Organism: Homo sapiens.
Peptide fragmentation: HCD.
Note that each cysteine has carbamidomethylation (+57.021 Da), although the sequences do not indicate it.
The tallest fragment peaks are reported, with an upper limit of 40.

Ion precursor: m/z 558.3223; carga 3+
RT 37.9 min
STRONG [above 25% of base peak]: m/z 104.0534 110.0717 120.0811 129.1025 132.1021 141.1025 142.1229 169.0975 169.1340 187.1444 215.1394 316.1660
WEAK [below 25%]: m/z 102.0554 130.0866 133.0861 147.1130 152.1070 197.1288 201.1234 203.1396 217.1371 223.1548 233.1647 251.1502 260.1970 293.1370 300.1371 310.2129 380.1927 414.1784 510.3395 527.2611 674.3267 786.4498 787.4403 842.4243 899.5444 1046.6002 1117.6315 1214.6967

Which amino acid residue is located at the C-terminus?
Lysine, i.e. K.

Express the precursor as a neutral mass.
The expression (m/z − 1.00728) × 3 evaluates to 1671.945 Da.

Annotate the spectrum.
- y1, 147.1130
- y2, 260.1970
- y3++, 187.1444
- y4, 510.3395
- y6, 786.4498
- y7, 899.5444
- y8, 1046.6002
- y9, 1117.6315
- y10, 1214.6967
- b2, 215.1394
- y1-H2O, 129.1025
- y1-NH3, 130.0866
- b2-H2O, 197.1288
- b3-H2O, 310.2129
- internal-PA-CO, 141.1025
- internal-PA, 169.0975
- internal-HI-CO, 223.1548
- internal-HI, 251.1502
- internal-MPA, 300.1371
- internal-PAF, 316.1660
- internal-EHI, 380.1927
- internal-FEH, 414.1784
- internal-IFEH, 527.2611
- immonium E, 102.0554
- immonium M, 104.0534
- immonium H, 110.0717
- immonium F, 120.0811

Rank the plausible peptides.
ITIMPAFIFEHIIK - very high, 99%

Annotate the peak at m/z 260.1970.
The ion at m/z 260.1970 is y2, corresponding to the last 2 residues (IK), charge 1+.

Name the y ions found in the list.
y1, y2, y3, y4, y6, y7, y8, y9 and y10.